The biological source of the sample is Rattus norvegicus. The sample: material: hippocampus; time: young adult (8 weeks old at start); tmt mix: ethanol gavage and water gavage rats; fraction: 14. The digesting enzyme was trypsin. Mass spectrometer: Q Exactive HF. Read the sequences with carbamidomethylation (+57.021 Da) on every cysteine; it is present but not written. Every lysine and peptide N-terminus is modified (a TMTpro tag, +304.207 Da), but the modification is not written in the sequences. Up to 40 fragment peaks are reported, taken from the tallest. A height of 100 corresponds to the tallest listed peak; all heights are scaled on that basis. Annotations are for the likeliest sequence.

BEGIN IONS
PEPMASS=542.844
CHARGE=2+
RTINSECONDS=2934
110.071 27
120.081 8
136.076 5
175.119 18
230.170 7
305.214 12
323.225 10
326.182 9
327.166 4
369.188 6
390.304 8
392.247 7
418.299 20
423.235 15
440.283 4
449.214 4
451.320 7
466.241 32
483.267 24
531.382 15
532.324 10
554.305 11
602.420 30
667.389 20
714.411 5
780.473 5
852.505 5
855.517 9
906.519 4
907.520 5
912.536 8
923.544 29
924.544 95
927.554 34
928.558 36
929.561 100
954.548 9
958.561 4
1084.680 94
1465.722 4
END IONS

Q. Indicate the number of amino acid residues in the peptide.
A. Residues: 8.

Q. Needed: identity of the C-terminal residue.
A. That is arginine (R).

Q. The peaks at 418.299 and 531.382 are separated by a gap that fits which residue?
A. The interval measures 113.083 and matches leucine or isoleucine (L/I), residue mass 113.084.

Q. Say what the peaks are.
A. 1084.680 = p+; 466.241 = y5-NH3+; 602.420 = b3+; 483.267 = y5+; 667.389 = y7+; 418.299 = b1+; 175.119 = y1+; 531.382 = b2+; 305.214 = cleaved tag; 554.305 = y6+; 390.304 = a1+; 369.188 = y4-NH3+

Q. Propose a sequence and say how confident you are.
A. ILAPPGGR, highly likely; else LIAPPGGR, less likely
These differ only by I and L, which have the same mass.

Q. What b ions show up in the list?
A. b1, b2 and b3.

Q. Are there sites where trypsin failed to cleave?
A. Missed sites: 0.

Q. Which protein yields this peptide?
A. Dihydropyrimidinase-related protein 5 (Dpysl5, Q9JHU0), residues 552 to 559; it is shared, with other genes numbering 1.